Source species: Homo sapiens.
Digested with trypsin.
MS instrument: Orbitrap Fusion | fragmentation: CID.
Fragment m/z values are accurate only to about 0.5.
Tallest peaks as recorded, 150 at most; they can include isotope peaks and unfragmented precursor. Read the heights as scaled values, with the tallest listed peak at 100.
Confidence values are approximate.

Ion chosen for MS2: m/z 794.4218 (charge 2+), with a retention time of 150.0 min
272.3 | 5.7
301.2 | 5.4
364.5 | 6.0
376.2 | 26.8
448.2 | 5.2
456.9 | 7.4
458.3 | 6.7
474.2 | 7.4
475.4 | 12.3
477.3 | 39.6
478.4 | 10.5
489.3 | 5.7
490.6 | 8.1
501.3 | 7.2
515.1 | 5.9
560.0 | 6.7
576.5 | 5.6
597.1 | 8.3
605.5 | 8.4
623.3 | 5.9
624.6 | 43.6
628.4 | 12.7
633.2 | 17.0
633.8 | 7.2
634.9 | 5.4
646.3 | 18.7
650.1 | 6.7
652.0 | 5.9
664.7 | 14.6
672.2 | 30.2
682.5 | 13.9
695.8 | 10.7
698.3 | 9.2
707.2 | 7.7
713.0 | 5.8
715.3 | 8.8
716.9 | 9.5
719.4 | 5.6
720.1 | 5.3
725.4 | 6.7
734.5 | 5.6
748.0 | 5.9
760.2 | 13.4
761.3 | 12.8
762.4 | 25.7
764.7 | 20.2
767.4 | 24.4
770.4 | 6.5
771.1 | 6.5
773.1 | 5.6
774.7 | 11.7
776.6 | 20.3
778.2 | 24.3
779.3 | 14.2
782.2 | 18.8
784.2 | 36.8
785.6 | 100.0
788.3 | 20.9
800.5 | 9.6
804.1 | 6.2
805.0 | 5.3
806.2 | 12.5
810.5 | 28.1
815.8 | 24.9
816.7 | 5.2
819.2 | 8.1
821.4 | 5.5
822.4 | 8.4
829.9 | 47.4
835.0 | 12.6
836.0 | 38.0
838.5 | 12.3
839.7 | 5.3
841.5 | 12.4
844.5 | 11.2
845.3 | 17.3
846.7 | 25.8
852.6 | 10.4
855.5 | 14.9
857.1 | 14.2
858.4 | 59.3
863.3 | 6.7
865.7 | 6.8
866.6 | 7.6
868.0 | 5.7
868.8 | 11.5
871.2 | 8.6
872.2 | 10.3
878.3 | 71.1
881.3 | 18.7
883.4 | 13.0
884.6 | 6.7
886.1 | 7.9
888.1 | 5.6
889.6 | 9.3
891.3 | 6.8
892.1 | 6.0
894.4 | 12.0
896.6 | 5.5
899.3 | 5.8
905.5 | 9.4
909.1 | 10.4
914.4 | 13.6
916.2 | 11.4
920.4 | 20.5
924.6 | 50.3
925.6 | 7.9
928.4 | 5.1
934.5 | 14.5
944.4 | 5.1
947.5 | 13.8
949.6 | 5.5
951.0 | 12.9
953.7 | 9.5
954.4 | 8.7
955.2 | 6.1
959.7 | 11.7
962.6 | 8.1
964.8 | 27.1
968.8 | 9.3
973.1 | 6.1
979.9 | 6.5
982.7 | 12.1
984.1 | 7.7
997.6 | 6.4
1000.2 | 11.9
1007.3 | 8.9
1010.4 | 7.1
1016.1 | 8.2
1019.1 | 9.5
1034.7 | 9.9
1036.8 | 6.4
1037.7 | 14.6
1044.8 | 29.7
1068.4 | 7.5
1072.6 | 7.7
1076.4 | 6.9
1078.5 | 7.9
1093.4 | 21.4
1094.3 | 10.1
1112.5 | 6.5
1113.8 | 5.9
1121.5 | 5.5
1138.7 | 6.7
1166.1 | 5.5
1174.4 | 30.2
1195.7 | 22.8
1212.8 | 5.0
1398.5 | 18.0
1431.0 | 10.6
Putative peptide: SSAFGTLNWFTK(tmt)
How sure: 99%
Also possible: none
Modified residues: a TMT 6/10/11-plex tag on K12; Chemical formula: C72[13C]4H111N16[15N]O20; Error: -0.3 ppm; Organism: Homo sapiens; Residues the ladder does not order: S1-A3
Ions assigned: 785.6 [p-H2O^2], 924.6 [y5], 624.6 [y3], 477.3 [y2], 672.2 [y9^2], 810.5 [y4], 376.2 [y1], 778.2 [b8], 1195.7 [y8], 1093.4 [b10-H2O], 646.3 [b7-H2O], 1037.7 [y6], 779.3 [b8 isotope], 947.5 [b9-NH3], 478.4 [y2 isotope], 1094.3 [b10-H2O isotope], 925.6 [y5 isotope], 1138.7 [y7], 1121.5 [y7-NH3], 1212.8 [b11]